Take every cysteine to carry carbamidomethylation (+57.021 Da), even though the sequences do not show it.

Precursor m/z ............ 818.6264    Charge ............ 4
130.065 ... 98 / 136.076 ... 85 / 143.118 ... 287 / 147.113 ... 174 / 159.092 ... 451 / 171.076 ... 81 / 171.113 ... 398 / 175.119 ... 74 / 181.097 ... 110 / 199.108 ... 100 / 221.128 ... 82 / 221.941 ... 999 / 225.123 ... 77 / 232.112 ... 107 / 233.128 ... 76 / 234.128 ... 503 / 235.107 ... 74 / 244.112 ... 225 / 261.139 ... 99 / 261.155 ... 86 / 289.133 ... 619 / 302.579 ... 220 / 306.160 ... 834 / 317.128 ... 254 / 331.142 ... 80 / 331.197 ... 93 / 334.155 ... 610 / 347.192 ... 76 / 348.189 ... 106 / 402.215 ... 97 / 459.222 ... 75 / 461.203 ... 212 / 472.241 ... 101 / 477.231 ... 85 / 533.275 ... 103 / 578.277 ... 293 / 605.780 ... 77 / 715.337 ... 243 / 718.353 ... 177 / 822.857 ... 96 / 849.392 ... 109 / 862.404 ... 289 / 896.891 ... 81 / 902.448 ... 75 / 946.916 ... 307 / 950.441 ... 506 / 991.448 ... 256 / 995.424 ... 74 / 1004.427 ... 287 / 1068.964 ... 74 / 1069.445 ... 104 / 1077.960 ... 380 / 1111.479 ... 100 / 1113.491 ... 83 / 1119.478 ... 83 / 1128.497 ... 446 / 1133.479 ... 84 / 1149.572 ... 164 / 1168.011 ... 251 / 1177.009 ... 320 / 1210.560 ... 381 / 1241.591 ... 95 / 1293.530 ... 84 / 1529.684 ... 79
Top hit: WFITSGLNPTFDTFDCQLHEFHTESNK (0.99)
Modifications: only the fixed ones
Matched intensity: 50%
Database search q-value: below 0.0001
From protein: VDE lipocalin domain-containing protein (KK1_011138, A0A151TXT8)
Protein positions: 231-257
Precursor neutral mass: 3270.476 Da
Order not shown by the fragments: W1-F2, I3-N8, P9-T10, T13-F14, C16-Q17
Annotation: 147.113 y1; 261.155 y2; 348.189 y3; 477.231 y4; 578.277 y5; 715.337 y6; 862.404 y7; 991.448 y8; 1128.497 y9; 1241.591 y10; 1529.684 y12; 822.857 y13 2+; 946.916 y15 2+; 1004.427 y16 2+; 1077.960 y17 2+; 1177.009 y19 2+; 334.155 b2; 459.222 y4-H2O; 1111.479 y9-NH3; 995.424 y16-H2O 2+; 1068.964 y17-H2O 2+; 1069.445 y17-NH3 2+; 1119.478 y18-H2O 2+; 1168.011 y19-H2O 2+; 902.448 b8-NH3; 306.160 a2; 181.097 PT-H2O internal; 199.108 PT internal; 461.203 PTFD internal; 159.092 immonium W
Likely also present: GIDSVICVAVNDPYTMNAWAEK, 3+, precursor 818.39. Ions: 171.113 b2; 347.192 y3; 472.241 b5; 533.275 y4; 718.353 y6; 849.392 y7; 950.441 y8; 1210.560 y10

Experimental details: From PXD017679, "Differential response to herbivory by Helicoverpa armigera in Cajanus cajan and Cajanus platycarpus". organism=Cajanus cajan. Sample details: material: leaf. The peptides come from proteins digested with trypsin. Measurements were performed with Q Exactive HF as the instrument.